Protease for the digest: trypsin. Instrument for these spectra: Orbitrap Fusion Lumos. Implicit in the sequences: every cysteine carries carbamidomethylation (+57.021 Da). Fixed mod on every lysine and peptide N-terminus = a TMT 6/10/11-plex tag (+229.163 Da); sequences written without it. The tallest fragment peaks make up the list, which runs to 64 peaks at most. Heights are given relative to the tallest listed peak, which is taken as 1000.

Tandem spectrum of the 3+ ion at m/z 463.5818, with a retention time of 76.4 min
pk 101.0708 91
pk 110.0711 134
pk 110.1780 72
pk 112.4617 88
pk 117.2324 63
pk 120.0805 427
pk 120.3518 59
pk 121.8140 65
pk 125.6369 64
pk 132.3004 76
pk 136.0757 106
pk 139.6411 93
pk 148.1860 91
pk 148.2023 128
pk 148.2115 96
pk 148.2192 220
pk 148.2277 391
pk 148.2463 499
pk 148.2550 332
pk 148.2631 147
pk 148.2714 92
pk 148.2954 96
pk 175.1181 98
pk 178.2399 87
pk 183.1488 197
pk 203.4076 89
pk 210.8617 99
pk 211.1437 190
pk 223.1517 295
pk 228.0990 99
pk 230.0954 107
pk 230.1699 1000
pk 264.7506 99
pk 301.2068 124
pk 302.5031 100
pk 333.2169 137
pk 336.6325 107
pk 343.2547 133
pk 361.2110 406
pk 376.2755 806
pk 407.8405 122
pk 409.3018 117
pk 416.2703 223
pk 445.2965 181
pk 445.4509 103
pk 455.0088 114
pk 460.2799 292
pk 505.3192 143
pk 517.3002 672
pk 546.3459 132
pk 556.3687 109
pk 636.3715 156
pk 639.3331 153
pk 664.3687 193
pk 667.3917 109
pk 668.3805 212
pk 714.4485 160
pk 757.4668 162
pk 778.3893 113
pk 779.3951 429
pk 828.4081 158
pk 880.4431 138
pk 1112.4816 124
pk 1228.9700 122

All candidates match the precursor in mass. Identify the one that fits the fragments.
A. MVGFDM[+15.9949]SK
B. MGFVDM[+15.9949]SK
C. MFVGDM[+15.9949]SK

The answer is A, MVGFDM[+15.9949]SK. Totals of matched b and y ions: 6 for A, 4 for B and 4 for C.

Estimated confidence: firm, 99%
Fragment annotation:
immonium F	120.0805
y2-18^2	223.1517
intact tag	230.1699
a1	333.2169
b1	361.2110
y1	376.2755
y2-18	445.2965
b2	460.2799
b3	517.3002
y3-64	546.3459
a4	636.3715
b4	664.3687
b5	779.3951